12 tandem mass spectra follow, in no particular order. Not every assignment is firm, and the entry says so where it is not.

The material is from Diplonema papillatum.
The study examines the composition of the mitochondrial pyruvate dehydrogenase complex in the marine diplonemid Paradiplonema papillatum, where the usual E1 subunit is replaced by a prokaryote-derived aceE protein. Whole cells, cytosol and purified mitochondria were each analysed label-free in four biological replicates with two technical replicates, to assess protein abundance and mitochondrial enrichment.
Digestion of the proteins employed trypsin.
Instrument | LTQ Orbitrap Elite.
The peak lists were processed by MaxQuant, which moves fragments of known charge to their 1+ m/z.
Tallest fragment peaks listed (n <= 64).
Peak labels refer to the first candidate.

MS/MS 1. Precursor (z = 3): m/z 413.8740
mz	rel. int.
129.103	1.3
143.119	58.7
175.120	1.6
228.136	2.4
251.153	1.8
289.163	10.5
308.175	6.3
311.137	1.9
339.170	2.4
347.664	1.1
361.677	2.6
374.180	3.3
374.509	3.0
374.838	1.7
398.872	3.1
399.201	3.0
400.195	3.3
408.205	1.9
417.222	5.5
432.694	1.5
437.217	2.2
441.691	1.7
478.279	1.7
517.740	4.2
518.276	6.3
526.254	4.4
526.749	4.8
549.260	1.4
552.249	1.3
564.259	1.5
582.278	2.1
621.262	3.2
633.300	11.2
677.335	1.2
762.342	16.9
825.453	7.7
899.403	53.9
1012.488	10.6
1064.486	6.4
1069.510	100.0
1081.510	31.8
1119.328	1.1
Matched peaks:
* 143.12 = a1
* 175.12 = y1
* 228.14 = b2
* 251.15 = int(IH)
* 289.16 = y2
* 308.18 = int(GIH)
* 361.68 = b6++
* 400.20 = y3-NH3
* 408.21 = p-NH3+++
* 417.22 = y3
* 437.22 = int(GIHE)
* 441.69 = y7-NH3++
* 478.28 = b4
* 518.28 = y4
* 526.25 = y9-H2O++
* 526.75 = y9-NH3++
* 633.30 = y5
* 762.34 = y6
* 899.40 = y7
* 1012.49 = y8
* 1069.51 = y9
Best candidate: [Carbamidomethyl]-LGIHEDTQNR, 80%

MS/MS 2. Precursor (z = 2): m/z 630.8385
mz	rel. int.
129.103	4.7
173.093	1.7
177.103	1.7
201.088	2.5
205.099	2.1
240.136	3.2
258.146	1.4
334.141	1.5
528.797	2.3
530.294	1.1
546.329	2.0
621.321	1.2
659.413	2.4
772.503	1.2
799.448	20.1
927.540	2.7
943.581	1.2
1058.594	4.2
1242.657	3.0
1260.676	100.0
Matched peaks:
* 129.10 = y1-H2O
* 173.09 = a2
* 201.09 = b2
* 546.33 = y5
* 621.32 = p-NH3++
* 659.41 = y6
* 772.50 = y7
* 1058.59 = y10
Best candidate: AEDGNLIVDGKK selected as M+2, 90%

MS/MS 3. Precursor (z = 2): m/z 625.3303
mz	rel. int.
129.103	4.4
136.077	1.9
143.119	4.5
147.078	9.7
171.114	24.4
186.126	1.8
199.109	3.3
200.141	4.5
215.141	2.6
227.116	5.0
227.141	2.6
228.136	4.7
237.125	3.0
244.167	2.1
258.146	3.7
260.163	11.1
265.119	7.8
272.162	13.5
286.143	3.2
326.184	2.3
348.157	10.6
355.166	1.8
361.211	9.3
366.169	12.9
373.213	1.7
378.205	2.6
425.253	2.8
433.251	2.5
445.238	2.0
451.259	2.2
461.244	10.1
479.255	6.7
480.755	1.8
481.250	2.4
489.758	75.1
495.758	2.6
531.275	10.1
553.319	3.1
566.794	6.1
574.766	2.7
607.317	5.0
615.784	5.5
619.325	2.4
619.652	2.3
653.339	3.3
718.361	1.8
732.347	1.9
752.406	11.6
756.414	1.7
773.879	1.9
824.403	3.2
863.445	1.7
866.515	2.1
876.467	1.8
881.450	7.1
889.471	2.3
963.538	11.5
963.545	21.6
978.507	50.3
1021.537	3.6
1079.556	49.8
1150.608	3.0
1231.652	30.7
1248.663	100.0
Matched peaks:
* 143.12 = a2
* 171.11 = b2
* 199.11 = int(TP)
* 200.14 = int(QV-CO)
* 227.12 = y2
* 228.14 = int(QV)
* 244.17 = a3
* 272.16 = b3
* 326.18 = y3
* 355.17 = int(PEQ)
* 425.25 = y4
* 480.76 = y9-H2O++
* 489.76 = y9++
* 531.28 = y10-H2O++
* 553.32 = y5
* 566.79 = y11-H2O++
* 752.41 = y7
* 863.45 = y8-H2O
* 881.45 = y8
* 978.51 = y9
* 1079.56 = y10
Best candidate: VATPEQAQVVHA, 99%

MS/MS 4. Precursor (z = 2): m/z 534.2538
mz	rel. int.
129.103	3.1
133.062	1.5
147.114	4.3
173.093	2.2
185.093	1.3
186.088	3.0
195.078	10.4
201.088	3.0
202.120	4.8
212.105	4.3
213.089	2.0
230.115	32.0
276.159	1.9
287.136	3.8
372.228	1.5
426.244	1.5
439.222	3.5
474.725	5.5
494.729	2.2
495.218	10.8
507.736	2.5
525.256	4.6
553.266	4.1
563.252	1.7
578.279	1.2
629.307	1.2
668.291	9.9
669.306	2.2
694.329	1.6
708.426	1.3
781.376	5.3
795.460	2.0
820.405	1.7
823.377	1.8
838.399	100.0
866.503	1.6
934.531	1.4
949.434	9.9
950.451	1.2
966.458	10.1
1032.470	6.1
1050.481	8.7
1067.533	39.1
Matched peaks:
* 129.10 = y1-H2O
* 147.11 = y1
* 186.09 = int(QG)
* 202.12 = a2
* 212.11 = b2-H2O
* 213.09 = b2-NH3
* 230.12 = b2
* 276.16 = y2
* 287.14 = b3
* 439.22 = y3
* 474.73 = y8-H2O++
* 525.26 = p-H2O++
* 553.27 = y4
* 668.29 = y5
* 781.38 = y6
* 838.40 = y7
* 949.43 = y8-NH3
* 966.46 = y8
Best candidate: TQGLDNYEK, 99%

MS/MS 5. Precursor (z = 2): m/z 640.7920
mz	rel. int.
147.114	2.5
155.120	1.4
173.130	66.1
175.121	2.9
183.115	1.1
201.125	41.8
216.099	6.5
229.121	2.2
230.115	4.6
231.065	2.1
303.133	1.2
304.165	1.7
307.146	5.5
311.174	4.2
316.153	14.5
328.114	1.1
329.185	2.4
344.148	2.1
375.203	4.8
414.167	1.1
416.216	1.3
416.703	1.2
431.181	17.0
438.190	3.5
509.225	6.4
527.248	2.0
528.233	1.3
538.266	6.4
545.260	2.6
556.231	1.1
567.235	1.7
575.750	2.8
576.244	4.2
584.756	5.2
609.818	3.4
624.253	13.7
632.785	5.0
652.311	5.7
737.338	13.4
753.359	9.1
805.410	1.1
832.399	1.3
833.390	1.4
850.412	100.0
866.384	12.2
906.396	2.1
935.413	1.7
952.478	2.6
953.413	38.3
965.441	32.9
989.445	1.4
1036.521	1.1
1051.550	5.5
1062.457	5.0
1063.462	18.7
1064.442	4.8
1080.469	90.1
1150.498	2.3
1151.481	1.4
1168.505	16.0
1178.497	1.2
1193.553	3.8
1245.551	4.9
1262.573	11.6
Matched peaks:
* 173.13 = a2
* 175.12 = y1
* 183.12 = b2-H2O
* 201.13 = b2
* 216.10 = int(TN)
* 229.12 = int(LD)
* 231.07 = int(DD)
* 304.17 = y2
* 316.15 = b3
* 328.11 = int(DDP)
* 344.15 = int(LDD)
* 375.20 = y3
* 416.70 = y7-H2O++
* 431.18 = b4
* 528.23 = b5
* 538.27 = y4
* 652.31 = y5
* 753.36 = y6
* 832.40 = y7-H2O
* 833.39 = y7-NH3
* 850.41 = y7
* 906.40 = b8
* 965.44 = y8
* 1062.46 = y9-H2O
* 1080.47 = y9
* 1193.55 = y10
Best candidate: SLDDPTNYAER, 99%

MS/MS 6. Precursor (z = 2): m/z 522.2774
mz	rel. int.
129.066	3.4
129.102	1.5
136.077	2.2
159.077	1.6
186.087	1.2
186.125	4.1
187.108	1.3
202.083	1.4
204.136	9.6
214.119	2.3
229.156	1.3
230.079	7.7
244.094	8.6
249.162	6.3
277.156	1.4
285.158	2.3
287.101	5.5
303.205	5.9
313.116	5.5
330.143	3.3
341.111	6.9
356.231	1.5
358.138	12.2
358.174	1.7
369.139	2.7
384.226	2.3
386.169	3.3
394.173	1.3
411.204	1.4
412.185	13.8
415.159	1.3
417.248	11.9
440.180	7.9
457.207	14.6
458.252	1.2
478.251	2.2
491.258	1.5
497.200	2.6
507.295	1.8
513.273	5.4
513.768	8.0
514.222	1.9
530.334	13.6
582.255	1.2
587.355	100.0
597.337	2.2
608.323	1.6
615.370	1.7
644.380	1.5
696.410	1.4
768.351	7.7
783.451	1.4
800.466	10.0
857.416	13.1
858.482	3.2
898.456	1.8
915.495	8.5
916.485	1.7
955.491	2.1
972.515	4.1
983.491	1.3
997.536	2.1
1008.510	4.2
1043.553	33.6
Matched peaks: nothing assigned
Best candidate: unknown

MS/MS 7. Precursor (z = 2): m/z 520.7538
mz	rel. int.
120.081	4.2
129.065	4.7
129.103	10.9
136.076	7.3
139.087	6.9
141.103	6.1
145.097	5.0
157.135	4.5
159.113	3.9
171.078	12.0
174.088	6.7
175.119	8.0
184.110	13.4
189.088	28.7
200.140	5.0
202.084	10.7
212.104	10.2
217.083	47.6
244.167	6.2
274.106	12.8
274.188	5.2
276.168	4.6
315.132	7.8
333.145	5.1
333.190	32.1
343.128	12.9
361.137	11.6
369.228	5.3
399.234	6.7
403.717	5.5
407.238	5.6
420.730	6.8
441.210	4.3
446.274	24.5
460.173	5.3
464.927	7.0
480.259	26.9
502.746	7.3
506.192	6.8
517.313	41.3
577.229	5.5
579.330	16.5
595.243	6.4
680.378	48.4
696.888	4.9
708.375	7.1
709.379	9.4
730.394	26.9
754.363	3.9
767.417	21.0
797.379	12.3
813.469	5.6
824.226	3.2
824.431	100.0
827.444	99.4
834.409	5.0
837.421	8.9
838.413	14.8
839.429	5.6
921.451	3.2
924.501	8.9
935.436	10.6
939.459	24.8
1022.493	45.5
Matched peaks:
* 120.08 = F immonium
* 174.09 = a2
* 175.12 = y1
* 202.08 = b2
* 460.17 = b4
* 480.26 = y4
* 579.33 = y5
* 708.38 = y6
* 709.38 = y6 M+1
* 837.42 = y7
Best candidate: NSEEVGTFR selected as M+2, 65%

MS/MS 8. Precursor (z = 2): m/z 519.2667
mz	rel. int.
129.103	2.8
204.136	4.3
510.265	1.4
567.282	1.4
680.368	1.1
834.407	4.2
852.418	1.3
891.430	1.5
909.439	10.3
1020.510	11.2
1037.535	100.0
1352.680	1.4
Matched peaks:
* 129.10 = y1-H2O
* 510.27 = p-H2O++
* 567.28 = y5
* 891.43 = b8
Best candidate: LTQQSFDAK, 75%

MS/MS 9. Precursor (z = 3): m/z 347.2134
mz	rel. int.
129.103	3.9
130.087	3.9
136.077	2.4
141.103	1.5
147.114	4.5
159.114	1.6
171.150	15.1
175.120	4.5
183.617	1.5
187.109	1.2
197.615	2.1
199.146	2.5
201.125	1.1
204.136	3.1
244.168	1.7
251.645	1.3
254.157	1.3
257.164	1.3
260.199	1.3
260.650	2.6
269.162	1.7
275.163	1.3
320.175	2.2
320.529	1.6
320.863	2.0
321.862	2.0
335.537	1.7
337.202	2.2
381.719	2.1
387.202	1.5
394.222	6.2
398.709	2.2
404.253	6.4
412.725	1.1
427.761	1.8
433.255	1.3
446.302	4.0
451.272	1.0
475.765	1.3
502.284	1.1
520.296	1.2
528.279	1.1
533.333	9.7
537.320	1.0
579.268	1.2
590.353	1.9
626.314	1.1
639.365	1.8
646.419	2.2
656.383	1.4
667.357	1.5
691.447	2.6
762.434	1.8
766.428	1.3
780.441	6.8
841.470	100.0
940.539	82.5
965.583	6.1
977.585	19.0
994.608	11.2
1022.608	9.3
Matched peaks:
* 129.10 = y1-H2O
* 130.09 = y1-NH3
* 147.11 = y1
* 197.62 = b3++
* 254.16 = b4++
* 257.16 = b2
* 260.20 = y2
* 381.72 = b7-H2O++
* 394.22 = b3
* 427.76 = y8++
* 446.30 = y4
* 533.33 = y5
* 646.42 = y6
* 762.43 = b7-H2O
* 780.44 = b7
Best candidate: [Carbamidomethyl]-KAHLSVSIK, 35%

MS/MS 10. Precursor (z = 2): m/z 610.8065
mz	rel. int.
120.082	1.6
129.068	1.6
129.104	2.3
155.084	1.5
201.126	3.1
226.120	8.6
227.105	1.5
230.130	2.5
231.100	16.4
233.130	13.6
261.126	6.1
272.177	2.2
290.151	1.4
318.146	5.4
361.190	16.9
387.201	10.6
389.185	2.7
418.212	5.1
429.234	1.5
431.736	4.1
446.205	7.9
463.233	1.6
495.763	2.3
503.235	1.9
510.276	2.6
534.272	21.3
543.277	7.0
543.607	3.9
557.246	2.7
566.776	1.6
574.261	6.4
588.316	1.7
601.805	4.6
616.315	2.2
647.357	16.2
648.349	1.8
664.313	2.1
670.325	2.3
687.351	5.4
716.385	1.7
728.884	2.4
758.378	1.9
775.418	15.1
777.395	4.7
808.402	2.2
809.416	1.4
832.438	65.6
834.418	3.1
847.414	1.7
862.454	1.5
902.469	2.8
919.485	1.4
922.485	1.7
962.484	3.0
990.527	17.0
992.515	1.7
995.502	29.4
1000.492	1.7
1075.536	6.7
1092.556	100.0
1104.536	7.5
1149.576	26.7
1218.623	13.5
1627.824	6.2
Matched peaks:
* 120.08 = F immonium
* 129.07 = b2
* 155.08 = int(GP)
* 226.12 = b3
* 231.10 = y2
* 233.13 = int(PY-CO)
* 261.13 = int(PY)
* 318.15 = int(GPY)
* 361.19 = a4
* 387.20 = y3
* 389.19 = b4
* 418.21 = a5
* 446.21 = b5
* 495.76 = b9++
* 534.27 = y4
* 557.25 = b6-NH3
* 566.78 = y10-NH3++
* 574.26 = b6
* 601.81 = p-H2O++
* 647.36 = y5
* 670.33 = b7-NH3
* 687.35 = b7
* 775.42 = y6
* 832.44 = y7
* 834.42 = b8
* 990.53 = b9
* 995.50 = y8
* 1075.54 = y9-NH3
* 1092.56 = y9
* 1149.58 = y10
Best candidate: AGPYGQIFRPD, 99%

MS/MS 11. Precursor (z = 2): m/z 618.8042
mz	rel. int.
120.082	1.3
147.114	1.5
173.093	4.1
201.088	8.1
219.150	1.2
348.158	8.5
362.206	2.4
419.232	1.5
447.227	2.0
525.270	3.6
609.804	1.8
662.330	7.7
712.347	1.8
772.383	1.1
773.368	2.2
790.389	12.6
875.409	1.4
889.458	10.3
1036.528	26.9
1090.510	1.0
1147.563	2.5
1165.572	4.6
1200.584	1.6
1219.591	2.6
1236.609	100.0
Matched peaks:
* 147.11 = y1
* 362.21 = y3
* 525.27 = y4
* 609.80 = p-H2O++
* 712.35 = b6
* 875.41 = b7
* 1090.51 = b9
* 1236.61 = p
Best candidate: KHM[Oxidation]AEVYNTK, 45%

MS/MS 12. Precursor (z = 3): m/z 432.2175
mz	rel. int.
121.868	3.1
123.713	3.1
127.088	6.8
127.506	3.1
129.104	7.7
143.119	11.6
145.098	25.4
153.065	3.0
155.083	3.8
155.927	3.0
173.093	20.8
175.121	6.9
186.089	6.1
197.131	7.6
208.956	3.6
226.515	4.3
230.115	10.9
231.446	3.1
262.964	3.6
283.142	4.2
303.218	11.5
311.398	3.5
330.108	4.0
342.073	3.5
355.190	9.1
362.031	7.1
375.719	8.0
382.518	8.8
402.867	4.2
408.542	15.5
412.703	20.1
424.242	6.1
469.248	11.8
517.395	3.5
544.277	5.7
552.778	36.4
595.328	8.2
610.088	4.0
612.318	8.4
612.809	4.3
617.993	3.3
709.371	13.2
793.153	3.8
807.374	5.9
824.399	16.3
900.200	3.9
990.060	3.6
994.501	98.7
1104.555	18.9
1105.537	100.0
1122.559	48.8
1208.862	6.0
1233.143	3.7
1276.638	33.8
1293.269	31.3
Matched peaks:
* 145.10 = a2
* 155.08 = b2-H2O
* 173.09 = b2
* 175.12 = y1
* 186.09 = int(QG)
* 230.12 = int(TQ)
* 283.14 = b3-H2O
* 303.22 = y2
* 355.19 = y5++
* 408.54 = y10+++
* 412.70 = y6++
* 469.25 = y7++
* 552.78 = y9-H2O++
* 595.33 = y4
* 612.32 = y10++
* 709.37 = y5
* 807.37 = y6-NH3
* 824.40 = y6
* 994.50 = y8
* 1104.56 = y9-H2O
* 1105.54 = y9-NH3
* 1122.56 = y9
Best candidate: ATQGLDNYEKR, 99%